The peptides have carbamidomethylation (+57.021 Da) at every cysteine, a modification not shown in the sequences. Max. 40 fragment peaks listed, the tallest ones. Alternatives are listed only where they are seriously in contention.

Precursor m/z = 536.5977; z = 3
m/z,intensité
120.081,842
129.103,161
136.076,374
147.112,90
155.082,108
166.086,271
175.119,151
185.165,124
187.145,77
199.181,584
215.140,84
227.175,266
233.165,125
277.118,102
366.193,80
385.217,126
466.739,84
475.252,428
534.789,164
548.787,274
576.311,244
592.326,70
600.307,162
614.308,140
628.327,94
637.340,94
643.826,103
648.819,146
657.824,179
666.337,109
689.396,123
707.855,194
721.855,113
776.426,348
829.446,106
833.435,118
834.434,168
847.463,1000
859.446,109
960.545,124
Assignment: RLDSSRPHFMSQF (99%)
Mass error: +2.4 ppm; Intensity explained: 33%; Bond coverage: 6 of 12; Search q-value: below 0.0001; Precursor neutral mass: 1606.771 Da; Residues the ladder does not order: R1-D3, S4-H8
Fragment annotation: imm(F) = 120.081 | y1 = 166.086 | y2-NH3 = 277.118 | b3 = 385.217 | b8-NH3²⁺ = 466.739 | b8²⁺ = 475.252 | b9²⁺ = 548.787 | b10²⁺ = 614.308 | b11-H2O²⁺ = 648.819 | b11²⁺ = 657.824 | b12²⁺ = 721.855
Probable co-eluting peptide: LLASINSTVR (2+), giving y1 = 175.119 | b2 = 227.175 | y5 = 576.311 | y6 = 689.396 | y7 = 776.426 | y8 = 847.463 | y9 = 960.545

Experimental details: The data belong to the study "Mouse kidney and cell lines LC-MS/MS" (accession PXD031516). The sample derives from Mus musculus. Sample details: genotype: wild type. Enzyme used for proteolysis: trypsin. Fragmented using HCD.